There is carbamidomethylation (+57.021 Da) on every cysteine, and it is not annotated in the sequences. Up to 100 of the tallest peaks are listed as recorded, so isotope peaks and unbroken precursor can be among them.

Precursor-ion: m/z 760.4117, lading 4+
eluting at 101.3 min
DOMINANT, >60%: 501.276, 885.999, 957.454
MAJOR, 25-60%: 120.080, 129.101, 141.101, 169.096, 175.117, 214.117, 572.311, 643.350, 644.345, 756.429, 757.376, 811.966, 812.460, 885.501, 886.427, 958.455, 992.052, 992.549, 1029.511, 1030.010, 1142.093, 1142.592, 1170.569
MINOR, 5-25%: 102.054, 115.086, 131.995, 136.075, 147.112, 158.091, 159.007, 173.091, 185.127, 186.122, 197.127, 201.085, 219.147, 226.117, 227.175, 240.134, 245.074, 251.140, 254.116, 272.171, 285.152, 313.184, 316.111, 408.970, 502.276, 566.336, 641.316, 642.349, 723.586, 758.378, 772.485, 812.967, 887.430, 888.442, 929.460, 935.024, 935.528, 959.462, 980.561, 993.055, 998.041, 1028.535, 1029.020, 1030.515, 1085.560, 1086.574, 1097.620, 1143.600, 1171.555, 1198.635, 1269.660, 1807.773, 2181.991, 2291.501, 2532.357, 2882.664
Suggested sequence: LRTAAEDEAVNVFAANLRDLLLAAPAGTR (confident, 99%)
Modifications: none
Chemical formula: C132H220N40O42
Calculated mass: 3037.6309 Da
Precursor error: -4.3 ppm
Bond coverage: 17 of 28
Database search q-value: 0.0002
Protein match: Transcriptional accessory protein (SCO6743, Q9X7P9)
Residues: 299-327
Organism: Streptomyces coelicolor
Annotated peaks: y1 175.117, y5 501.276, y5²⁺ 251.140, y6 572.311, y7 643.350, y8 756.429, y11 1097.620, y16²⁺ 811.966, y17²⁺ 885.501, y18²⁺ 935.024, y19²⁺ 992.052, b3²⁺ 186.122, b6 642.349, b7 757.376, b8 886.427, b9 957.454, b11 1170.569, b12 1269.660, b19²⁺ 1029.020, b20²⁺ 1085.560, b21²⁺ 1142.093, b22²⁺ 1198.635, y1-NH3 158.091, a9 929.460, internal AP-CO 141.101, internal AP 169.096, internal TA 173.091, internal LA 185.127, internal AE 201.085, internal VN 214.117, internal PAG 226.117, internal LL 227.175, internal AAP 240.134, internal ED 245.074, internal AVN 285.152, internal VNV 313.184, internal AED 316.111, imm(E) 102.054, imm(F) 120.080, y5 13C 502.276, b7 13C 758.378, y17²⁺ 13C 885.999, b8 13C 887.430, y18²⁺ 13C 935.528, b9 13C 958.455, b9 13C2 959.462, y19²⁺ 13C 992.549, y19²⁺ 13C2 993.055, b21²⁺ 13C 1142.592

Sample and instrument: The material is from Streptomyces coelicolor A3(2). Sample conditions: strain: A3(2); material: 70S ribosome fraction; genotype: wild type; treatment: untreated. Digestion was done with trypsin. MS/MS on Q Exactive, fragmentation by HCD.